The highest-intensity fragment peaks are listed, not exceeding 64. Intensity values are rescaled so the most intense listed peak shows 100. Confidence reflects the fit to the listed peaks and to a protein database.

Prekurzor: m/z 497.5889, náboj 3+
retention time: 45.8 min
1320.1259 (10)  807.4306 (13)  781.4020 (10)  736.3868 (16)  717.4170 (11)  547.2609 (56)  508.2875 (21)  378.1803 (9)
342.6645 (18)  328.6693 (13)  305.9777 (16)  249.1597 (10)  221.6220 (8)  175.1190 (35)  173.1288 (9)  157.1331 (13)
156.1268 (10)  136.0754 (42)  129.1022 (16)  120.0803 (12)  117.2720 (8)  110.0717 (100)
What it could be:
- [+42.0106]-RNYAHALDGLYR (unlikely)
Neutral mass: 1489.745 Da
Assigned peaks:
ion	m/z
imm H	110.0717
b4	547.2609
imm Y	136.0754
y1	175.1190
y4	508.2875
b5++	342.6645
y6	736.3868
y7	807.4306
b6++	378.1803

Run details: The sample was obtained from Homo sapiens. Enzyme: trypsin. MS instrument: Q Exactive HF.